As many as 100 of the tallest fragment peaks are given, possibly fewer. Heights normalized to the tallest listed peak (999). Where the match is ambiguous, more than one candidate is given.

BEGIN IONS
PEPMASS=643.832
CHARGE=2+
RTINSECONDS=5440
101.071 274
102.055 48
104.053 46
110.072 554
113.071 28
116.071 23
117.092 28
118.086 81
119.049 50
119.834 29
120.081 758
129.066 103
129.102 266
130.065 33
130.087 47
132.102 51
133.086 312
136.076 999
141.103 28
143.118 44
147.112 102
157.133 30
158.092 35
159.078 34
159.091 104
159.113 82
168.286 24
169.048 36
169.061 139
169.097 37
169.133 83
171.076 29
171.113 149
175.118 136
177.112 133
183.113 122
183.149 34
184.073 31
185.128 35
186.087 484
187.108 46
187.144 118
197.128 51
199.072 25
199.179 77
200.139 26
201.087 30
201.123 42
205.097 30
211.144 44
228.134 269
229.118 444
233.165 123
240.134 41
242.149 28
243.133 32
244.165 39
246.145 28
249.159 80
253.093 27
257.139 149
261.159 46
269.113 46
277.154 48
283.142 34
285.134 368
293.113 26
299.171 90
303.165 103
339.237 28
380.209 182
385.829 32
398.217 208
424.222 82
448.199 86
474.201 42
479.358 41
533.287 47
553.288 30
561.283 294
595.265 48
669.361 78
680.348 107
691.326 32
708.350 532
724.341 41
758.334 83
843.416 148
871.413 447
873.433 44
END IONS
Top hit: HFIYFYLGQV [99%]
Modified residues: none; Elemental formula: C66H87N13O14; Calculated monoisotopic mass: 1285.6495 Da; Cleavages seen: 8 of 9; Termini: one end was not made by the enzyme
Peak assignments: imm. Y = 136.076, imm. F = 120.081, imm. H = 110.072, b5 = 708.350, GQ internal = 186.087, b6 = 871.413, y2-NH3 = 229.118, b2 = 285.134, b4 = 561.283, imm. Q = 101.071, y2-H2O = 228.134, b3 = 398.217, b3-H2O = 380.209, LG internal = 171.113, a2 = 257.139, a6 = 843.416, FI-CO internal = 233.165, y3 = 303.165, LGQ internal = 299.171, FIY internal = 424.222, y1 = 118.086, IY-CO internal = 249.159, IY internal = 277.154, a4 = 533.287, FI internal = 261.159, LG-CO internal = 143.118, YFY internal = 474.201, GQ-CO internal = 158.092, y2 = 246.145

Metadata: The sample material stems from Drosophila melanogaster. The protease here was trypsin. Acquisition details: instrument Q Exactive, fragmentation HCD.